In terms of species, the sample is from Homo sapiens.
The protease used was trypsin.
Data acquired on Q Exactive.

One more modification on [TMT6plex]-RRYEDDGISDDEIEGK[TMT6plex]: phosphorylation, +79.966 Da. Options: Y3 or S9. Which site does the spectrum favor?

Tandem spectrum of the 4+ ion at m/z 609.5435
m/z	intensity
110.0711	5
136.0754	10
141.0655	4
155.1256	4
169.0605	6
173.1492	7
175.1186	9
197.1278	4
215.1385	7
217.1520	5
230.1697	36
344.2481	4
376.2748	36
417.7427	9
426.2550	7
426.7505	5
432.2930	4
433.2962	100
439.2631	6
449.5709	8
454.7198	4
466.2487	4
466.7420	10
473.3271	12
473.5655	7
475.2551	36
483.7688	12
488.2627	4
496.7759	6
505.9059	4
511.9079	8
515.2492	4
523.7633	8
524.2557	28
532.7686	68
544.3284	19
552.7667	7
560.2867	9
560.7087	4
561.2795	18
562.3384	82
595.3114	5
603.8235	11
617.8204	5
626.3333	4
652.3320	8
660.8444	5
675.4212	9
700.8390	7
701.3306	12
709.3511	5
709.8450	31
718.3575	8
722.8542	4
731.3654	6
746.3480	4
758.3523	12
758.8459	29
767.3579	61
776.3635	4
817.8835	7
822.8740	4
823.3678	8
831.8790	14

S9 carries the modification: [TMT6plex]-RRYEDDGIS[Phospho]DDEIEGK[TMT6plex]. The fragment evidence, b4++ at 417.7427, b5++ at 475.2551 and b6++ at 532.7686, agrees with S9 but not with Y3.

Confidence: 0.99
Ion assignments: 376.27: y1; 433.30: y2; 217.15: y2++; 562.34: y3; 675.42: y4; 417.74: b4++; 475.26: b5++; 532.77: b6++; 561.28: b7++; 617.82: b8++; 544.33: y3-H2O; 466.25: b5-H2O++; 466.74: b5-NH3++; 523.76: b6-H2O++; 524.26: b6-NH3++; 552.77: b7-NH3++; 652.33: b9-H3PO4++; 709.85: b10-H3PO4++; 767.36: b11-H3PO4++; 831.88: b12-H3PO4++; 136.08: imm(Y); 230.17: cleaved tag